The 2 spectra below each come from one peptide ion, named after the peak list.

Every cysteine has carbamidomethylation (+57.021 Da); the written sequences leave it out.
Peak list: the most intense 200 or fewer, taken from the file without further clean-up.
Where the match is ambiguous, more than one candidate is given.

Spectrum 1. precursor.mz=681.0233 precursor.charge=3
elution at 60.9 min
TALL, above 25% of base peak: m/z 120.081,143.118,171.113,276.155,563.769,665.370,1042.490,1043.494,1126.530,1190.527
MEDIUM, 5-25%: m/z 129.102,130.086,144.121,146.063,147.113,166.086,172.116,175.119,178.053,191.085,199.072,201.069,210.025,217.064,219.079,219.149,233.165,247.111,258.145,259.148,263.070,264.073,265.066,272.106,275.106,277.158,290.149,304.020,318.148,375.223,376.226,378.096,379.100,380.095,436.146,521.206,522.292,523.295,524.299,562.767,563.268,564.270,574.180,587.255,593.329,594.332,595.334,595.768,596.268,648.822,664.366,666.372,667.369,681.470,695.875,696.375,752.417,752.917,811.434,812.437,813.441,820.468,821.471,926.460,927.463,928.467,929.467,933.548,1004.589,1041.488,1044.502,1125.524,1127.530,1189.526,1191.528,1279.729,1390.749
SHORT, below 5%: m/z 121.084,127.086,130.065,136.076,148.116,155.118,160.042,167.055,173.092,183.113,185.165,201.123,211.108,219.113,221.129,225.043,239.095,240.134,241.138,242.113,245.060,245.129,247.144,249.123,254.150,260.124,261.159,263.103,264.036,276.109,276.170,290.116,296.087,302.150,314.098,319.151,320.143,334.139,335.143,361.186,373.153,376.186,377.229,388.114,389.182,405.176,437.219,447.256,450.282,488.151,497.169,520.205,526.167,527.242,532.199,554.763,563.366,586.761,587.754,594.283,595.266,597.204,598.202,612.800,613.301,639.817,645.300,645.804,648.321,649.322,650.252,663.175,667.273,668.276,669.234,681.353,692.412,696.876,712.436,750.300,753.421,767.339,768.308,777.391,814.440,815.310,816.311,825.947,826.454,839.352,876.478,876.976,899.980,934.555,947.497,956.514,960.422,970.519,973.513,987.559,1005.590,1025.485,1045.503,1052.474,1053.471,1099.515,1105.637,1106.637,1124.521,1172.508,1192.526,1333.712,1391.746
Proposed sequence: MSATFIGNNTAIQELFKR 90%
Calculated monoisotopic mass: 2040.0462 Da
Matched intensity: 13%
Species: Homo sapiens
Neutral mass: 2040.048 Da
Peak assignments:
| m/z | ion |
|---|---|
| 120.081 | imm F |
| 121.084 | imm F iso1 |
| 175.119 | y1 |
| 191.085 | a2 |
| 201.069 | b2-18 |
| 219.079 | b2 |
| 272.106 | b3-18 |
| 290.116 | b3 |
| 373.153 | b4-18 |
| 450.282 | y3 |
| 563.366 | y4 |
| 692.412 | y5 |
| 695.875 | y12^2+ |
| 696.375 | y12^2+ iso1 |
| 696.876 | y12^2+ iso2 |
| 752.417 | y13^2+ |
| 752.917 | y13^2+ iso1 |
| 753.421 | y13^2+ iso2 |
| 820.468 | y6 |
| 821.471 | y6 iso1 |
| 825.947 | y14^2+ |
| 826.454 | y14^2+ iso1 |
| 876.478 | y15^2+ |
| 876.976 | y15^2+ iso1 |
| 933.548 | y7 |
| 934.555 | y7 iso1 |
| 987.559 | y8-17 |
| 1004.589 | y8 |
| 1005.590 | y8 iso1 |
| 1105.637 | y9 |
| 1106.637 | y9 iso1 |
| 1333.712 | y11 |
| 1390.749 | y12 |
| 1391.746 | y12 iso1 |
Probably mixed in: AVM(ox)DDFAAFVEK (2+, m/z 679.82): y1 147.113, b2 171.113, y2 276.155, b3 318.148, y3 375.223, y4 522.292, y5 593.329, y6 664.366, y7 811.434, y8 926.460, y9 1041.488

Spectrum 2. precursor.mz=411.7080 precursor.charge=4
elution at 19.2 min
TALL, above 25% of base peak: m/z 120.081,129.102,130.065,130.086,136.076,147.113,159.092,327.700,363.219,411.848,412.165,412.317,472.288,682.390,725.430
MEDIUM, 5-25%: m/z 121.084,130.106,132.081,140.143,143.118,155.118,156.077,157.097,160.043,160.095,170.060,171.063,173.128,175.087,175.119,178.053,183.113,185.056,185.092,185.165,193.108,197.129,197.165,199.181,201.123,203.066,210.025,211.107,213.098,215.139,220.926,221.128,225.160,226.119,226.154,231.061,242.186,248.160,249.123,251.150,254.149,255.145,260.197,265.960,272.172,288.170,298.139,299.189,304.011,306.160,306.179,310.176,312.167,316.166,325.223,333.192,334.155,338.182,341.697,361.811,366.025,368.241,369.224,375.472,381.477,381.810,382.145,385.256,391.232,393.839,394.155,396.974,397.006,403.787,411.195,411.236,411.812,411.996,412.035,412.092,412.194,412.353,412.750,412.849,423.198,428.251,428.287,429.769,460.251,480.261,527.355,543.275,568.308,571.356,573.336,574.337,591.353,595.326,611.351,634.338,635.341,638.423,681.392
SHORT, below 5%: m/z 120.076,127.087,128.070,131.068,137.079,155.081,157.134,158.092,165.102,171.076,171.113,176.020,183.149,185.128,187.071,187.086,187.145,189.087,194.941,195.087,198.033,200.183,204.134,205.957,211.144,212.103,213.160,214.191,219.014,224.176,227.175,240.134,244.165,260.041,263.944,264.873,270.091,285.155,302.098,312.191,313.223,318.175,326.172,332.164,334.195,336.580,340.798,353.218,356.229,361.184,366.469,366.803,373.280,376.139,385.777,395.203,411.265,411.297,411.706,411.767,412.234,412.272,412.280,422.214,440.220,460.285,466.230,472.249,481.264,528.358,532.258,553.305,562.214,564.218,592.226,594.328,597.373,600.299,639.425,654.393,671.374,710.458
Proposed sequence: KIADDKYNDTFWK 99%
Calculated monoisotopic mass: 1642.7991 Da
Matched intensity: 22%
Species: Homo sapiens
Neutral mass: 1642.803 Da
Peak assignments:
| m/z | ion |
|---|---|
| 120.081 | imm F |
| 121.084 | imm F iso1 |
| 129.102 | y1-18 |
| 130.086 | y1-17 |
| 130.106 | y1-18 iso1 |
| 136.076 | imm Y |
| 137.079 | imm Y iso1 |
| 147.113 | y1 |
| 159.092 | imm W |
| 160.095 | imm W iso1 |
| 214.191 | a2 |
| 224.176 | b2-18 |
| 225.160 | b2-17 |
| 242.186 | b2 |
| 313.223 | b3 |
| 316.166 | y2-17 |
| 333.192 | y2 |
| 334.195 | y2 iso1 |
| 411.706 | precursor^4+ |
| 428.251 | b4 |
| 466.230 | b8-17^2+ |
| 480.261 | y3 |
| 481.264 | y3 iso1 |
| 532.258 | b9^2+ |
| 543.275 | b5 |
| 671.374 | b6 |

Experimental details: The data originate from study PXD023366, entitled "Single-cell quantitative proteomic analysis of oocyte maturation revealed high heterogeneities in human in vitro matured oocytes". Origin (species): Homo sapiens. Single-cell label-free proteomics compared human oocytes at the germinal vesicle (immature) stage with metaphase II oocytes matured in vitro or in vivo, to describe protein changes during maturation and heterogeneity of in vitro matured oocytes. Several oocytes were often taken from the same donor. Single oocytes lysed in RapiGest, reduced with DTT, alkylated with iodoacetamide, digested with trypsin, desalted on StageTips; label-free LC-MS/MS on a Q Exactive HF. Conditions of this sample: material: oocyte (single cell); time: metaphase II; treatment: in vitro maturation. Digest: trypsin. Mass spectrometer Q Exactive HF, fragmentation HCD.